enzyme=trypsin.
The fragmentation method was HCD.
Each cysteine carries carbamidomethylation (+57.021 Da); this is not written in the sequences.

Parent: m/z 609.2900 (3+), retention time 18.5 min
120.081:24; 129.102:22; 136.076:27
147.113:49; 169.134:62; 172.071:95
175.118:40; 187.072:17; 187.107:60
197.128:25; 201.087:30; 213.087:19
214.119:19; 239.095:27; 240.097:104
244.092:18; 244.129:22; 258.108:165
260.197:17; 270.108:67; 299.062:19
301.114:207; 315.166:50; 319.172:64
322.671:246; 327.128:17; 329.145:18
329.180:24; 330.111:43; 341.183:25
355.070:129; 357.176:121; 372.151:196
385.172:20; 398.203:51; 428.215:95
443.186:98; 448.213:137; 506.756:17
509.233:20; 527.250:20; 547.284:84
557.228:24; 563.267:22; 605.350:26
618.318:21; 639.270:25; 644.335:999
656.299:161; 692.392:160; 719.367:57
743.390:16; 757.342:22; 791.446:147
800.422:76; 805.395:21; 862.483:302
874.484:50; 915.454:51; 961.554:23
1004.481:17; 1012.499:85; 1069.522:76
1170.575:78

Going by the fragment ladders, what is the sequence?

From precursor m/z 609.2900 and charge 3+, the neutral mass comes to 1824.848 Da.

The y series goes from the C-terminus, and its starting value is water plus a proton (19.018):
y1 175.118: +156.100 = R
y3 319.172: +144.054 = perhaps G + S (order unknown)
y4 448.213: +129.041 = E
y5 547.284: +99.071 = V
y6 644.335: +97.051 = P
y? 800.422: +156.087 = perhaps R, or G + V (order unknown)
y? 915.454: +115.032 = D
y? 1012.499: +97.045 = P
y? 1069.522: +57.023 = G
y? 1170.575: +101.053 = T
Step from the last y ion to MH+: 655.28 = a gap, left open

b ladder, read from the N-terminal end, beginning with a proton (1.007):
b2 172.071: +171.064 = perhaps G + N (order unknown)
b3 301.114: +129.043 = E
b4 372.151: +71.037 = A
b5 443.186: +71.035 = A
b6 557.228: +114.042 = N
b7 656.299: +99.071 = V
b8 757.342: +101.043 = T

Reading, N- to C-terminus: [171.064 Da]EAANVTGPD[156.087 Da]PVE[144.054 Da]R (unresolved stretches are given as masses).

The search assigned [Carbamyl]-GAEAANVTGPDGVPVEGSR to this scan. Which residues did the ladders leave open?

The gap of 171.064 is [Carbamyl]-GA, calculated 171.064.
The gap of 156.087 is GV, calculated 156.090.
The gap of 144.054 is GS, calculated 144.053.
Whole peptide: calculated 1824.860 Da, measured 1824.848.

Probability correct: 0.99
What each peak is:
169.134 → internal VP-CO
172.071 → b2
175.118 → y1
187.072 → internal EG
197.128 → internal VP
201.087 → internal AE
213.087 → internal PD
214.119 → internal NV
270.108 → internal GPD
301.114 → b3
315.166 → internal NVT
319.172 → y3
322.671 → y6++
327.128 → internal GPDG
372.151 → b4
443.186 → b5
448.213 → y4
506.756 → y10++
547.284 → y5
557.228 → b6
639.270 → b7-NH3
644.335 → y6
656.299 → b7
757.342 → b8
800.422 → y8
915.454 → y9
1012.499 → y10
1069.522 → y11
1170.575 → y12